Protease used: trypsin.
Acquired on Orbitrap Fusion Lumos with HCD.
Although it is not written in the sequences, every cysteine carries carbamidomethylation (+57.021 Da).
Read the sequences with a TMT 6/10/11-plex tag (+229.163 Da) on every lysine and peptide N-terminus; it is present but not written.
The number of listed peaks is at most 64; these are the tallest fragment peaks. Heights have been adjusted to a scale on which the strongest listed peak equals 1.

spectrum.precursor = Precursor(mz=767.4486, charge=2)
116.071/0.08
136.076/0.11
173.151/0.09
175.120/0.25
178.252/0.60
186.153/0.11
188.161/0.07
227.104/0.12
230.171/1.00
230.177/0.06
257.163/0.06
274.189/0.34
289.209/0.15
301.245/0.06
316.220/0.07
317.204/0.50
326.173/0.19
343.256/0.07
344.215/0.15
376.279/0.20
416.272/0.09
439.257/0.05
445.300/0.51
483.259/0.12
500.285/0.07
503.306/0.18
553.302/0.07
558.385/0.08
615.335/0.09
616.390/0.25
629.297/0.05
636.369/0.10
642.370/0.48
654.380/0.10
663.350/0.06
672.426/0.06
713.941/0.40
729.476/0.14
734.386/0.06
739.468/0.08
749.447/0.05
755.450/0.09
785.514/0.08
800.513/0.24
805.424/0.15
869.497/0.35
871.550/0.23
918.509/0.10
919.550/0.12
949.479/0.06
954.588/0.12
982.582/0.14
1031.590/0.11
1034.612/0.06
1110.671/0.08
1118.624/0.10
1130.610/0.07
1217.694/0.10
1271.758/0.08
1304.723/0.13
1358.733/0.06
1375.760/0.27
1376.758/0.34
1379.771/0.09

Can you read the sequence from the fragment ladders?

The precursor at m/z 767.4486 with charge 2+ has a neutral mass of 1532.883 Da.

y-ion ladder, read starting at the C-terminus, from H2O plus a proton (19.018):
y1 175.120: +156.102 = R
y2 274.189: +99.069 = V
y4 500.285: +226.096 = a gap that could be E + P
y5 663.350: +163.065 = Y
y6 734.386: +71.036 = A
y7 805.424: +71.038 = A
y8 918.509: +113.085 = L/I
y9 1031.590: +113.081 = L/I
y10 1118.624: +87.034 = S
y11 1217.694: +99.070 = V
Whole peptide (MH+) minus the last y ion: 316.20 = S with the terminal +229.16

From a start of one proton (1.007), the b ions read from the N-terminal end:
b1 317.204: +316.197 = S with the terminal +229.16
b2 416.272: +99.068 = V
b3 503.306: +87.034 = S
b4 616.390: +113.084 = L/I
b5 729.476: +113.086 = L/I
b6 800.513: +71.037 = A
b7 871.550: +71.037 = A
b8 1034.612: +163.062 = Y

Result: SVSLLAAY[gap 226.096]VR, incomplete where a mass is shown. L stands for leucine or isoleucine, which have the same mass.

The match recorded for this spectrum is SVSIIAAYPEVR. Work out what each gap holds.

Gap 226.096 -> PE (226.095)
Calculated mass 1532.877 Da; observed 1532.883 Da.

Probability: 0.99
Annotation: imm(Y) = 136.076 | y1 = 175.120 | intact tag = 230.171 | y2-NH3 = 257.163 | y2 = 274.189 | a1 = 289.209 | b1 = 317.204 | int(PEV) = 326.173 | b2 = 416.272 | y4-NH3 = 483.259 | y4 = 500.285 | b3 = 503.306 | b4 = 616.390 | y5 = 663.350 | b5 = 729.476 | y6 = 734.386 | b6 = 800.513 | y7 = 805.424 | b7 = 871.550 | y8 = 918.509 | y9 = 1031.590 | b8 = 1034.612 | y10 = 1118.624 | y11 = 1217.694